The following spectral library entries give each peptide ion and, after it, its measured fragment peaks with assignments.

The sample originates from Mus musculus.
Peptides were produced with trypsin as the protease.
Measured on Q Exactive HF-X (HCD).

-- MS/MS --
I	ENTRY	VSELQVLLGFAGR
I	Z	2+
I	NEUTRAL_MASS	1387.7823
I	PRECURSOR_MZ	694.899
m/z       intensity assignment
102.056   22.9      imm. E
110.072   34.3
120.081   87.4      imm. F
129.103   100.0
136.076   66.7
187.108   17.9      b2
201.124   8.3
215.139   11.7
217.082   14.1      int(SE)
228.134   10.8      int(QV)
242.151   19.9      int(LQ)
298.140   44.2      b3-H2O
303.179   10.5      y3
315.131   12.0
316.151   27.4      b3
330.166   12.3      int(SEL)
341.219   11.3      int(LQV)
353.183   9.4
401.241   5.7       a4
429.235   16.0      b4
450.247   12.6      y4
452.252   5.4
458.224   8.2       int(SELQ)
507.268   64.7      y5
539.285   8.9       b5-H2O
557.295   12.1      b5
586.332   28.0
596.300   9.8
620.353   47.7      y6
656.359   7.7       b6
714.390   13.3
715.403   6.1
733.437   75.5      y7
813.456   9.8
814.448   6.9
832.506   58.4      y8
943.535   10.0      y9-NH3
960.564   46.5      y9
1073.644  13.0      y10
1202.693  5.8       y11
Confidence: 99%

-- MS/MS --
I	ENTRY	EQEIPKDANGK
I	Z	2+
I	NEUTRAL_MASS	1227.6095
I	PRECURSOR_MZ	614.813
m/z       intensity assignment
86.097    13.3      imm. L/I
102.055   13.8      a1
129.066   15.0
129.102   42.7      y1-H2O
147.077   9.9
147.113   14.8      y1
175.120   15.7
204.134   11.1      y2
215.543   11.3
240.098   60.7      b2-H2O
244.166   10.4
258.108   24.3      b2
288.203   11.0
352.114   11.4
356.193   8.2       y7-H2O++
365.197   7.4       y7++
369.141   54.8      b3-H2O
387.150   34.4      b3
389.216   12.8      y4
410.048   9.0
412.064   26.8
422.049   15.3
440.059   45.9
458.312   12.7
504.240   7.6       y5
583.287   6.1       int(PKDANG)
596.157   7.6
597.291   6.8       b5
597.375   8.9
598.366   11.4
605.811   22.8      precursor-H2O++
711.378   9.6       y7-H2O
712.364   15.1      y7-NH3
729.389   100.0     y7
842.467   11.3      y8
870.442   5.8
954.505   4.7
971.515   12.8      y9
984.497   5.7
999.473   6.3
Confidence: 99%